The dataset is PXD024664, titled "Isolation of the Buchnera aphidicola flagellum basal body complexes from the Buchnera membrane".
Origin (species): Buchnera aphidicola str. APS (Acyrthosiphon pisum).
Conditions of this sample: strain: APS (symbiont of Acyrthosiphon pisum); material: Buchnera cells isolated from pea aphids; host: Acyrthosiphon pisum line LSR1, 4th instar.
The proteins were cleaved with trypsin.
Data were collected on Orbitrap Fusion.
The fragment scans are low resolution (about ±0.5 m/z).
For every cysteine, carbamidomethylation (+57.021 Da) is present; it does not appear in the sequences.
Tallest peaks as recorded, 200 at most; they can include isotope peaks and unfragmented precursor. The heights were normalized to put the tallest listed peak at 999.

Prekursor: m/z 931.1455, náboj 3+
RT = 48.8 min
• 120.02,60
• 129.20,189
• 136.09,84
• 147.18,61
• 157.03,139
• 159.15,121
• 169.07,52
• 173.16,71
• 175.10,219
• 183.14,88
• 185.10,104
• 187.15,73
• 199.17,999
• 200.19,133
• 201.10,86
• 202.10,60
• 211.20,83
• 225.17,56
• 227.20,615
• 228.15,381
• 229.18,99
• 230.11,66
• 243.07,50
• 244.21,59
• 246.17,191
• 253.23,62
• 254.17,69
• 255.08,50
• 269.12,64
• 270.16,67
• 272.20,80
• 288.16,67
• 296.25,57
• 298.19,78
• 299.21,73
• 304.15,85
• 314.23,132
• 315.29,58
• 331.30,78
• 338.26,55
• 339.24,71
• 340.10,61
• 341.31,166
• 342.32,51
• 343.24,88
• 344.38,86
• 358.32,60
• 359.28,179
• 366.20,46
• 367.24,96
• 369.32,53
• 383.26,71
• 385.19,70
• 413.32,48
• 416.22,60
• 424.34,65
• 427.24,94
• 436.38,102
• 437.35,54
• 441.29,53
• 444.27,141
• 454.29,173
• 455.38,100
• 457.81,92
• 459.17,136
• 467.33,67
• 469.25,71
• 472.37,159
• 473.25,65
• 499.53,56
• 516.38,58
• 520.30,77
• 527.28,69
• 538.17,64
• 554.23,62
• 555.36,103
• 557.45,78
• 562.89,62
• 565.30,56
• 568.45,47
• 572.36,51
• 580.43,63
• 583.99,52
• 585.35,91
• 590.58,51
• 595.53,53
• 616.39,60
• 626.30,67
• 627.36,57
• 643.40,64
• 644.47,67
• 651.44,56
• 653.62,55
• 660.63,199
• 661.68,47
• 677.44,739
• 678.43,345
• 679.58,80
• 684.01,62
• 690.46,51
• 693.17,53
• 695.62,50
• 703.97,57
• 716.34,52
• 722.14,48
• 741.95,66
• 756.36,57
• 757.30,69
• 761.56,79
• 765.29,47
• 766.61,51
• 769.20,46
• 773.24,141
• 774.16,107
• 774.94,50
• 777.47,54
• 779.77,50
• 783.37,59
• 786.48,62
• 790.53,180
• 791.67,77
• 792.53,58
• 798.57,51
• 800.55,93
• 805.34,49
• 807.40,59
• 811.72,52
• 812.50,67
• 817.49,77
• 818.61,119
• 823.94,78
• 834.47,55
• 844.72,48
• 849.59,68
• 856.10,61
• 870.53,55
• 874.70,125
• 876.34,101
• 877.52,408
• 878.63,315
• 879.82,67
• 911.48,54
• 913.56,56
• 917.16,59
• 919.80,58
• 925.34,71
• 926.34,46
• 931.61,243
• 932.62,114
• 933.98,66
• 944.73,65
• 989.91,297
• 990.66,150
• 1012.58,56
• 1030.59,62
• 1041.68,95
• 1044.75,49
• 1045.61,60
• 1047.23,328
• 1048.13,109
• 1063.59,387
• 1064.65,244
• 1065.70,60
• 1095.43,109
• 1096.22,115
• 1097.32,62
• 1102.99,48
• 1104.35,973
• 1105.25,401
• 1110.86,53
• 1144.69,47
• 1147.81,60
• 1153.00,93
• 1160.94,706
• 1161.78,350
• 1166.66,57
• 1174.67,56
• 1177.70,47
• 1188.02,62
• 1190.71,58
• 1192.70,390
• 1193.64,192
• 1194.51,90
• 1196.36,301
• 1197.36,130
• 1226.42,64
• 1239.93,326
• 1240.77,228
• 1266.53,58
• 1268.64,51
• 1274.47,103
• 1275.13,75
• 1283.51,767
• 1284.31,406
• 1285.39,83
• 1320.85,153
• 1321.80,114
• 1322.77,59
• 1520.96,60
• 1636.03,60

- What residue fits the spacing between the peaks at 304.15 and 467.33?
  gap=163.18; residue=tyrosine (Y); residue mass=163.06

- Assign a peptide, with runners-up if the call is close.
  LLSSALNDNDIDSIKEWSLPIYER - high

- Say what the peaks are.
  imm Y (136.09); imm W (159.15); y1 (175.10); a2 (199.17); b2 (227.20); b3-18 (296.25); y2 (304.15); b3 (314.23); b4-18 (383.26); a5 (444.27); b5-18 (454.29); y3 (467.33); b5 (472.37); b5+i (473.25); y4 (580.43); b6 (585.35); y5 (677.44); y5+i (678.43); y6 (790.53); y6+i (791.67); b15(2+) (800.55); y13(2+) (818.61); y7 (877.52); b9-17 (911.48); y16(2+) (989.91); y8-18 (1045.61); y17(2+) (1047.23); y8 (1063.59); y8+i (1064.65); y18(2+) (1104.35); y19(2+) (1160.94); y9-18 (1174.67); y9 (1192.70); y9+i (1193.64); y20(2+) (1196.36); y21(2+) (1239.93); y22(2+) (1283.51); y10 (1320.85); y10+i (1321.80)